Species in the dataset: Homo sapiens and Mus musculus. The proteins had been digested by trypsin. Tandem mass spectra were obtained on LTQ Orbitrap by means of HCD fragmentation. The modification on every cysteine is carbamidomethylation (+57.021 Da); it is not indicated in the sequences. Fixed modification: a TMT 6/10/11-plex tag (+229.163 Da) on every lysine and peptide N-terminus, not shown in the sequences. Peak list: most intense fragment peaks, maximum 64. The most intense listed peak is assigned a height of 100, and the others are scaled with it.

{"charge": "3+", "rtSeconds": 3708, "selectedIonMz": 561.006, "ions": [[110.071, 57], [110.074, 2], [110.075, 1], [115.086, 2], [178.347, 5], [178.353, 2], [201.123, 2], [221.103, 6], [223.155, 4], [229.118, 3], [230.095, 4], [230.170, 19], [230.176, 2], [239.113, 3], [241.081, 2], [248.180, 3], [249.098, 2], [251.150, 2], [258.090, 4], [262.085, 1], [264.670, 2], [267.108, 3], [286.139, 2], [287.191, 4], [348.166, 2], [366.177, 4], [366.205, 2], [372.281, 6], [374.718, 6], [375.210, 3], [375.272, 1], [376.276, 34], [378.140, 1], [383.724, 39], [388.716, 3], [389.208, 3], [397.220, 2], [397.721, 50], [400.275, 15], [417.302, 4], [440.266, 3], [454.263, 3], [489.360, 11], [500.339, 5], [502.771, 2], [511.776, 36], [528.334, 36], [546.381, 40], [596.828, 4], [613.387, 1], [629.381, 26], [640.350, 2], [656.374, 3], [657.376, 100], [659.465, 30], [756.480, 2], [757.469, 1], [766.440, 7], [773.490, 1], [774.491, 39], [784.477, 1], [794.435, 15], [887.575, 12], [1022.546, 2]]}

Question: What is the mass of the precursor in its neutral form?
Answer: 1679.996 Da, the result of (m/z minus 1.00728) times 3.

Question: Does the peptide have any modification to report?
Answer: No modification to report.

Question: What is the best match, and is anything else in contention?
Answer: GIQEHIDLGIK
Match confidence: 99%
Not ruled out: none

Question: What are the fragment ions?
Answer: 376.276 -> y1 | 489.360 -> y2 | 546.381 -> y3 | 659.465 -> y4 | 774.491 -> y5 | 887.575 -> y6 | 287.191 -> b1 | 400.275 -> b2 | 528.334 -> b3 | 657.376 -> b4 | 794.435 -> b5 | 397.721 -> b5(2+) | 454.263 -> b6(2+) | 1022.546 -> b7 | 511.776 -> b7(2+) | 596.828 -> b9(2+) | 756.480 -> y5-H2O | 757.469 -> y5-NH3 | 640.350 -> b4-NH3 | 388.716 -> b5-H2O(2+) | 389.208 -> b5-NH3(2+) | 502.771 -> b7-H2O(2+) | 372.281 -> a2 | 500.339 -> a3 | 629.381 -> a4 | 766.440 -> a5 | 201.123 -> ID-CO internal | 223.155 -> HI-CO internal | 229.118 -> ID internal | 239.113 -> EH-CO internal | 249.098 -> EH-H2O internal | 251.150 -> HI internal | 267.108 -> EH internal | 286.139 -> DLG internal | 366.177 -> HID internal | 110.071 -> H immonium | 230.170 -> cleaved tag

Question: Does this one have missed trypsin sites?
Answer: No missed sites.

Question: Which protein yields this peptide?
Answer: Large ribosomal subunit protein uL5 (RPL11, P62913, Homo sapiens), residues 108 to 118.